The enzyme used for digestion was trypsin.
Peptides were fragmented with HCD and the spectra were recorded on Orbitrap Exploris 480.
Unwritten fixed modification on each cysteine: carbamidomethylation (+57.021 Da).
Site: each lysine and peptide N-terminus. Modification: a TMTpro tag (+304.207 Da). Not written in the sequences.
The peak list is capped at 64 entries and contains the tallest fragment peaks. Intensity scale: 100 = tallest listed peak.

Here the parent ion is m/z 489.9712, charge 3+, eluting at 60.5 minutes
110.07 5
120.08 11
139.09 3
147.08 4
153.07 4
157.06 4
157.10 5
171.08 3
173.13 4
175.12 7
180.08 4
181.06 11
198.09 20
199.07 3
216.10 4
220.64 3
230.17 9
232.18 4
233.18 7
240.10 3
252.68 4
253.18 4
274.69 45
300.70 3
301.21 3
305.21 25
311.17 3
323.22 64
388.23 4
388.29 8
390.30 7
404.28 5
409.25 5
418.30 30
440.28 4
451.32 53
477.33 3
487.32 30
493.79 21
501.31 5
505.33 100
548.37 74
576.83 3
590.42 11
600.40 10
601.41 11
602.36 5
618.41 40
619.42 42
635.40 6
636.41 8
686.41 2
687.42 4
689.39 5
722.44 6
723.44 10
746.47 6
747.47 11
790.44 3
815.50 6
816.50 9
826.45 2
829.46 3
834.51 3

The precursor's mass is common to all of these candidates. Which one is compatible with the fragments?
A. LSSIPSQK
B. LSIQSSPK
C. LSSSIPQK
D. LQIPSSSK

B, LSIQSSPK.

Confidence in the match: confident, 99%
Fragment annotation: 505.33 (b2) | 548.37 (y2) | 451.32 (y1) | 274.69 (y2^2+) | 618.41 (b3) | 418.30 (b1) | 487.32 (b2-H2O) | 305.21 (intact tag) | 198.09 (int QS-H2O) | 590.42 (a3) | 600.40 (b3-H2O) | 390.30 (a1) | 815.50 (b5-H2O) | 635.40 (y3) | 746.47 (b4) | 722.44 (y4) | 216.10 (int QS) | 477.33 (a2)